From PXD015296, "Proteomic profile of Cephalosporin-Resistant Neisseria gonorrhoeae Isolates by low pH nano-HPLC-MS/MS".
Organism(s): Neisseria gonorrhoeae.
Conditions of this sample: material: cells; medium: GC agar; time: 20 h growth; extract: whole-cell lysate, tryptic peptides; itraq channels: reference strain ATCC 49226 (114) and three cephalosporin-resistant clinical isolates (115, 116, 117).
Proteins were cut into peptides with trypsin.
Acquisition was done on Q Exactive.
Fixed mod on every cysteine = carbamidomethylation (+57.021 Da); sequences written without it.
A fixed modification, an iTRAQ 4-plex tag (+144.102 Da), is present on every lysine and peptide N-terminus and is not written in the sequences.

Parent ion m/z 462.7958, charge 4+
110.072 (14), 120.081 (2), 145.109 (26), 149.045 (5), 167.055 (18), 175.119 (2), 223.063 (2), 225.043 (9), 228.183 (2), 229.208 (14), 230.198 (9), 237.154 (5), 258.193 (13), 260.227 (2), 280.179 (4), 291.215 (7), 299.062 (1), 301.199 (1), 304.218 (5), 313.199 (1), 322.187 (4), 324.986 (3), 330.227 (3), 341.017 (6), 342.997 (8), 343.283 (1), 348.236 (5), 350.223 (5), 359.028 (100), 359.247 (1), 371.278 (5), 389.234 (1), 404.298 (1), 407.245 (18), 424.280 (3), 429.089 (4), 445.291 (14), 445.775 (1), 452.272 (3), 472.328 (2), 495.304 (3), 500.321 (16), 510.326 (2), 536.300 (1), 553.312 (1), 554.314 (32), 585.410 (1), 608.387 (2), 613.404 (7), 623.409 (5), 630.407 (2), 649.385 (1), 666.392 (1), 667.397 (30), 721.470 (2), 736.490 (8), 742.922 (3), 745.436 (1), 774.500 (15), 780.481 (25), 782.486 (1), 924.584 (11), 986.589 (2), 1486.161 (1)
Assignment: LLELHIPNGKPGK
Conf.: 0.90
Molecular formula: C77[13C]9H146N21[15N]3O20 | Calculated mass: 1847.1358 Da | Matched intensity: 28% | Taxon: Neisseria gonorrhoeae | Neutral mass: 1847.154 Da
Peak identities: imm H at 110.072 | whole tag at 145.109 | a_1 at 230.198 | b_1 at 258.193 | y_1 at 291.215 | y_2-H2O at 330.227 | a_2 at 343.283 | y_2 at 348.236 | y_4^2 at 359.247 | b_2 at 371.278 | y_3 at 445.291 | a_3 at 472.328 | b_3 at 500.321 | a_4 at 585.410 | b_4 at 613.404 | y_5 at 774.500